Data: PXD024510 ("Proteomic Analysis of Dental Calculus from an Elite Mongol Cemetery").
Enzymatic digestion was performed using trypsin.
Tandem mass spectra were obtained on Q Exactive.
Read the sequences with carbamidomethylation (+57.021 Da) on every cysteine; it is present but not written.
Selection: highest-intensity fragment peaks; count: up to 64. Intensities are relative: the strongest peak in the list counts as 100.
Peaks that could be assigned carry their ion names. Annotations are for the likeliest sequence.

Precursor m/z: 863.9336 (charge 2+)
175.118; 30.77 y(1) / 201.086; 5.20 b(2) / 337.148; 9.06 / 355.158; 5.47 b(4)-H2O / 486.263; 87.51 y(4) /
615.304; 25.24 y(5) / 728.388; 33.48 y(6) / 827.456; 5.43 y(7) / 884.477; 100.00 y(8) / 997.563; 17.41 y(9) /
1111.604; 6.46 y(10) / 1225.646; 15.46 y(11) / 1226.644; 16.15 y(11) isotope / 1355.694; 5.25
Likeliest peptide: EAATENNIGVLEPVDR
Confidence: 99%
Monoisotopic mass: 1725.8533 Da
Share of listed intensity explained: 96%
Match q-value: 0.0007
Stretches of unproven order: E1-A2, A3-E5, P13-D15